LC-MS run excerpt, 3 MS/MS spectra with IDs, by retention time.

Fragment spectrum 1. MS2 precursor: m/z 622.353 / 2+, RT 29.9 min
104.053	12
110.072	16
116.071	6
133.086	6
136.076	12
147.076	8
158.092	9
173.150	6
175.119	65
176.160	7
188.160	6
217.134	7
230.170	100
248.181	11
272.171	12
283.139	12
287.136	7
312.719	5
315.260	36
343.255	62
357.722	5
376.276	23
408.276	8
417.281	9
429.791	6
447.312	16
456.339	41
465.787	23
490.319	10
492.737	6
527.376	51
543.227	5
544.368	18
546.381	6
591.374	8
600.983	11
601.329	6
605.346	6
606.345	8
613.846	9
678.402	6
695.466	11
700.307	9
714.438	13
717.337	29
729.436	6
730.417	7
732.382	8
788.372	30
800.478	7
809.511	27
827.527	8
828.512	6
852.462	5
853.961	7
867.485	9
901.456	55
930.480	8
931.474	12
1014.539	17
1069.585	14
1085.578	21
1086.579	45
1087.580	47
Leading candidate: (+229.16)-IIAPANMER
Est. probability: 0.99
Modified residues: a TMT 6/10/11-plex tag on the N-terminus; Neutral mass: 1242.691 Da
Interpreted peaks: imm M (104.053); y1-NH3 (158.092); y1 (175.119); cleaved tag (230.170); PAN internal (283.139); y2-NH3 (287.136); a1 (315.260); b1 (343.255); b2 (456.339); b3 (527.376); PANME internal (543.227); precursor-NH3²⁺ (613.846); b5 (695.466); y6-NH3 (700.307); y6 (717.337); y7 (788.372); b6 (809.511); y8 (901.456); b8 (1069.585)

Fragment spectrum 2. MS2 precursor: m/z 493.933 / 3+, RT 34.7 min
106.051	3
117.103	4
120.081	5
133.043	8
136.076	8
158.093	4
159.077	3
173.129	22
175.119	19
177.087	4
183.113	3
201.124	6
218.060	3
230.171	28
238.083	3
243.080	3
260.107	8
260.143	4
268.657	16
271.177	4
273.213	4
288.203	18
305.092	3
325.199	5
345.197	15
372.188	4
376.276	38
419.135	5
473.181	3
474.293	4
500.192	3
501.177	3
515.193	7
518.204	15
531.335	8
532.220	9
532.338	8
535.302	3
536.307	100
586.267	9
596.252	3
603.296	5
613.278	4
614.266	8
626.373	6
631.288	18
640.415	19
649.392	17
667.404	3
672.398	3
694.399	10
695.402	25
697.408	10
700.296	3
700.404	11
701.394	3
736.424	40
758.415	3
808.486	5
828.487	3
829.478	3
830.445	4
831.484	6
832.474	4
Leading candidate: VC(+57.02)GSNLLSIC(+57.02)K(+229.16)
Est. probability: 0.99
Modified residues: carbamidomethylation on C2, carbamidomethylation on C10 and a TMT 6/10/11-plex tag on K11; Neutral mass: 1478.777 Da
Interpreted peaks: imm C(cam) (133.043); LS-CO internal (173.129); LS-H2O internal (183.113); LS internal (201.124); C(+57.02)G internal (218.060); cleaved tag (230.171); b2 (260.107); y2-NH3²⁺ (260.143); y2²⁺ (268.657); C(+57.02)GS internal (305.092); y3²⁺ (325.199); GSNL internal (372.188); y1 (376.276); C(+57.02)GSN internal (419.135); b5-H2O (500.192); b5-NH3 (501.177); b5 (518.204); y2 (536.307); a6 (603.296); b6-H2O (613.278); b6-NH3 (614.266); b6 (631.288); y3 (649.392); y4 (736.424); y5-NH3 (832.474)

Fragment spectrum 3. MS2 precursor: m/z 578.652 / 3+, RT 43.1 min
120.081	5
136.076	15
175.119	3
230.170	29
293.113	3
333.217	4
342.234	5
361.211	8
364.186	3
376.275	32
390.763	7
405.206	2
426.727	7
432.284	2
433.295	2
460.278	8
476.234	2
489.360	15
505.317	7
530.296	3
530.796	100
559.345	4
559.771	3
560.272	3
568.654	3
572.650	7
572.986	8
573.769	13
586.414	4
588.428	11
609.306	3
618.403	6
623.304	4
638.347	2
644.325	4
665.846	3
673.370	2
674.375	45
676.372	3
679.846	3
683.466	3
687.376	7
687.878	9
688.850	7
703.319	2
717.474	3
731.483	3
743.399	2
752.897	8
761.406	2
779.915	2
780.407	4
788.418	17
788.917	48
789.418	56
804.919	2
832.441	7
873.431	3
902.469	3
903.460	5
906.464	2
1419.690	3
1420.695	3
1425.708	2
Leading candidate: (+229.16)-MVVDSAYEVIK(+229.16) with a sodium ion in place of a proton (+21.982 Da) (unlocalised)
Est. probability: 0.90
Neutral mass: 1732.934 Da
Interpreted peaks: imm Y (136.076); cleaved tag (230.170); a1 (333.217); b1 (361.211); E(+21.98)VI internal (364.186); y1 (376.275); a2 (432.284); b2 (460.278); y2 (489.360); y7²⁺ (530.796); b3 (559.345); precursor-H2O³⁺ (572.650); precursor-NH3³⁺ (572.986); y3 (588.428); b4 (674.375); y10²⁺ (687.376); y10²⁺+i (687.878); b5-H2O (743.399); b5 (761.406); b6 (832.441)

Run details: This one is from Mus musculus. The enzyme used for digestion was trypsin. Mass spectrometer used: Q Exactive.